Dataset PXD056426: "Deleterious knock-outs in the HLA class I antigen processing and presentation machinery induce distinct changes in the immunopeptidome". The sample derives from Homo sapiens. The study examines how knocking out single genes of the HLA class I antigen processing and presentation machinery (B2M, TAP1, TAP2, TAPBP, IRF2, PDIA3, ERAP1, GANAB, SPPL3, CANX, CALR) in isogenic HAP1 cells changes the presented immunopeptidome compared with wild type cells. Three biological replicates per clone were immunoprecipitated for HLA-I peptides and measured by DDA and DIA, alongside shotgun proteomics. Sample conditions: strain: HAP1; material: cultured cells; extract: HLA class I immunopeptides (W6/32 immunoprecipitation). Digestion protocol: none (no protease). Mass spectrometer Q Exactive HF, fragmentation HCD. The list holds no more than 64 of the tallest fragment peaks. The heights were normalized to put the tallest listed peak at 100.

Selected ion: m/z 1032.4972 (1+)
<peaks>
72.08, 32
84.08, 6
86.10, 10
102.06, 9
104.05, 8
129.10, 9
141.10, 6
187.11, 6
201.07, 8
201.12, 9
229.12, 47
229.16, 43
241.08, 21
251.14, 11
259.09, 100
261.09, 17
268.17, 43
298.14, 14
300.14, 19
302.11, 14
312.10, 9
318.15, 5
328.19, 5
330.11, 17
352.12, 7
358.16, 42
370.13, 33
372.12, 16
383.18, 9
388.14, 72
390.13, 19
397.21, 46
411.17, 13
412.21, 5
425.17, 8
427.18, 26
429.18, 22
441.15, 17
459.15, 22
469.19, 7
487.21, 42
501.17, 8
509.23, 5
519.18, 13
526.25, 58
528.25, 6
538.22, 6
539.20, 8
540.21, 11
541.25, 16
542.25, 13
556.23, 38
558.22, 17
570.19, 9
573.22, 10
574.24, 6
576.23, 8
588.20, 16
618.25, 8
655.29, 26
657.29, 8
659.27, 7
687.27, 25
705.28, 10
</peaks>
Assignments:
- 72.08: immonium V
- 86.10: immonium L/I
- 102.06: immonium E
- 104.05: immonium M
- 201.12: a_2
- 229.12: b_2
- 229.16: y_2
- 300.14: int(MSV-H2O)
- 318.15: int(MSV)
- 358.16: b_3
- 370.13: int(EEE-H2O)
- 372.12: int(EEM-H2O)
- 388.14: int(EEE)
- 390.13: int(EEM)
- 469.19: b_4-H2O
- 487.21: b_4
- 519.18: int(EEEM)
- 618.25: b_5
- 687.27: b_6-H2O
- 705.28: b_6
Match: VEEEMSVPL
Confidence in the match: high
Other candidates: none close
Modifications: none
Bonds covered: 6 of 8
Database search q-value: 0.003
Source protein: NADH dehydrogenase [ubiquinone] flavoprotein 1, mitochondrial (NDUFV1, P49821)
Residues: 288-296
Taxon: Homo sapiens
Neutral mass: 1031.490 Da
Residues the ladder does not order: V1-E2, P8-L9